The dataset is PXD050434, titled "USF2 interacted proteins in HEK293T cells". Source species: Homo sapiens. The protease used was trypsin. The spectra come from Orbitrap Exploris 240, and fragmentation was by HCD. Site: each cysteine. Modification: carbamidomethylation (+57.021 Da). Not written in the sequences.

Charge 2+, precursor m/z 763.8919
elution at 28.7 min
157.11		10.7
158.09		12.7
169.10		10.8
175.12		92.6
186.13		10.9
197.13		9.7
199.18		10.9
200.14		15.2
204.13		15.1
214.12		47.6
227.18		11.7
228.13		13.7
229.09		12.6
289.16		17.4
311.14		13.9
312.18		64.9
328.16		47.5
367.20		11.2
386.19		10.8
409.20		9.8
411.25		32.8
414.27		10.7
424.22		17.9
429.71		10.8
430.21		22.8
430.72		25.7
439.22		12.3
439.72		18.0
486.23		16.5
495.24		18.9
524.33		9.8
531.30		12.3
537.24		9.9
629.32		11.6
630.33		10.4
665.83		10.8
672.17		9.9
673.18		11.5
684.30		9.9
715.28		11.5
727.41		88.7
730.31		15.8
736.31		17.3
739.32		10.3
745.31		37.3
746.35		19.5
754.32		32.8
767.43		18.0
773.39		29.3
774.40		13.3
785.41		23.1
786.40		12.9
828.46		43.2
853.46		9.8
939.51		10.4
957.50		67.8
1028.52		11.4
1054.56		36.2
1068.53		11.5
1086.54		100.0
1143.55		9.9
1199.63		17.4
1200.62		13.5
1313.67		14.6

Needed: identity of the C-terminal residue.
R, that is, arginine.

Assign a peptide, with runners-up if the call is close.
{"VNNLEETPVIENR": "99%"}

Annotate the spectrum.
157.11 → y_1-H2O
158.09 → y_1-NH3
175.12 → y_1
186.13 → a_2
197.13 → int PV
200.14 → int NL-CO
214.12 → b_2
228.13 → int NL
229.09 → int NN
289.16 → y_2
311.14 → b_3-NH3
328.16 → b_3
424.22 → b_4-NH3
531.30 → y_4
727.41 → y_6
828.46 → y_7
939.51 → y_8-H2O
957.50 → y_8
1068.53 → y_9-H2O
1086.54 → y_9
1199.63 → y_10
1313.67 → y_11

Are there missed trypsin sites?
Missed sites: 0.

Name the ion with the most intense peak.
That's y_9 at m/z 1086.54, in other words the last 9 residues (EETPVIENR), charge 1+.